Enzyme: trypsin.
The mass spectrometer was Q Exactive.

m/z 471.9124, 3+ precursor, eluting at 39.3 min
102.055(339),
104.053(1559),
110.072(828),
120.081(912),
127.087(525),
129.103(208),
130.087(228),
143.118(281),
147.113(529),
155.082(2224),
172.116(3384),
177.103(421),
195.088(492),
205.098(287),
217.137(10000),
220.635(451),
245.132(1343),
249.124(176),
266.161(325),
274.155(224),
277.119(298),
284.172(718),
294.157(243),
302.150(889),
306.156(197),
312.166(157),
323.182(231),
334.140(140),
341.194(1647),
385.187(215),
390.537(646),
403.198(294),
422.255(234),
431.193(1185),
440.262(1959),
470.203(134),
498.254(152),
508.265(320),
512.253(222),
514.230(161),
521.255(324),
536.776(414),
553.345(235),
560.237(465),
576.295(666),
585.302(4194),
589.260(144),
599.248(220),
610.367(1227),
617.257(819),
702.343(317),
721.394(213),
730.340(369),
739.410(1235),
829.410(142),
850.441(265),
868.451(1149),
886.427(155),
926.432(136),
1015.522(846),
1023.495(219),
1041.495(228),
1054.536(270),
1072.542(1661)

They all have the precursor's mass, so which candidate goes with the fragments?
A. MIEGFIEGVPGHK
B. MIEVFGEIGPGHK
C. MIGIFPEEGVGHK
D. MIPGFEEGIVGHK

Answer D: MIPGFEEGIVGHK. b and y ions that find a matching peak: 6 for A, 5 for B, 8 for C and 15 for D.

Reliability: confident, 99%
Ion assignments: Imm-E at 102.055 | Imm-M at 104.053 | Imm-H at 110.072 | Imm-F at 120.081 | internal-PG-28 at 127.087 | y1-18 at 129.103 | y1-17 at 130.087 | y1 at 147.113 | internal-PG at 155.082 | internal-GF-28 at 177.103 | internal-GH at 195.088 | internal-GF at 205.098 | a2 at 217.137 | y4(2+) at 220.635 | b2 at 245.132 | internal-FE-28 at 249.124 | y2-18 at 266.161 | internal-FE at 277.119 | y2 at 284.172 | internal-VGH at 294.157 | internal-PGF at 302.150 | y3-18 at 323.182 | internal-GFE at 334.140 | y3 at 341.194 | y11(3+) at 390.537 | y4-18 at 422.255 | internal-PGFE at 431.193 | y4 at 440.262 | y9(2+) at 508.265 | y10(2+) at 536.776 | y5 at 553.345 | internal-PGFEE at 560.237 | y11-18(2+) at 576.295 | y11(2+) at 585.302 | y6 at 610.367 | internal-PGFEEG at 617.257 | y7-18 at 721.394 | y7 at 739.410 | y8-18 at 850.441 | y8 at 868.451 | y9 at 1015.522 | y10-18 at 1054.536 | y10 at 1072.542